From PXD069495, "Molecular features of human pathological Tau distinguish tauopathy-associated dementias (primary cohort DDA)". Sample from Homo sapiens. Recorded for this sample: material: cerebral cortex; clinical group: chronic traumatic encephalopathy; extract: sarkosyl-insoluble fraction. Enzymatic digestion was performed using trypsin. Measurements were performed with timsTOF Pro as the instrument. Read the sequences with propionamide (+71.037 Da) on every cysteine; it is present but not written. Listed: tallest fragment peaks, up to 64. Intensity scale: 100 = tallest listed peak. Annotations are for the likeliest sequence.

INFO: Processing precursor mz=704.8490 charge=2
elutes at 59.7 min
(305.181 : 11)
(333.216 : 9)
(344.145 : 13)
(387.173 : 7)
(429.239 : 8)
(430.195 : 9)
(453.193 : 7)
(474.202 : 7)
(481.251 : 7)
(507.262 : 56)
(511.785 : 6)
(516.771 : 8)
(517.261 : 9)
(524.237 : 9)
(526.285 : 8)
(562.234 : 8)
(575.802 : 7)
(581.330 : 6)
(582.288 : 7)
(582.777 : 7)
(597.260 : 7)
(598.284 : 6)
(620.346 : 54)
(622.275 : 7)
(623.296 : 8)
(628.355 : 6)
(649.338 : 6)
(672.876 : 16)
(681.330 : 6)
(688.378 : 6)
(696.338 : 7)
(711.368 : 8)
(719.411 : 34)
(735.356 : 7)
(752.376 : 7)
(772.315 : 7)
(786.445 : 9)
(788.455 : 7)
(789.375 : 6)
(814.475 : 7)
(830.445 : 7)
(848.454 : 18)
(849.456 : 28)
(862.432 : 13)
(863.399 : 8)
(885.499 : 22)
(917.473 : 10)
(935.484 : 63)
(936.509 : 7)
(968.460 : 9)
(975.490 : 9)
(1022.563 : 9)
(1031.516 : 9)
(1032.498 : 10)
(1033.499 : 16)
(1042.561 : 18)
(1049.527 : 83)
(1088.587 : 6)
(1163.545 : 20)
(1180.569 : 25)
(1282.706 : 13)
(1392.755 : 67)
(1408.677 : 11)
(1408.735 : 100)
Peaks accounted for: 333.216 y3+, 430.195 internal NSEV, 474.202 b4+, 507.262 y4+, 620.346 y5+, 696.338 prec-NH3++, 719.411 y6+, 772.315 b7-NH3+, 830.445 y7-H2O+, 848.454 y7+, 917.473 y8-H2O+, 935.484 y8+, 1031.516 y9-H2O+, 1032.498 y9-NH3+, 1049.527 y9+, 1163.545 y10-NH3+, 1180.569 y10+, 1408.677 prec+
Match: DLMNSEVICSVK (99%)
Mods: only the fixed ones; Precursor mass error: +6.9 ppm; Explained intensity: 44%; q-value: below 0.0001; Taxon: Homo sapiens; Precursor neutral mass: 1407.683 Da; Residues whose order the peaks leave open: D1-L2, S10-K12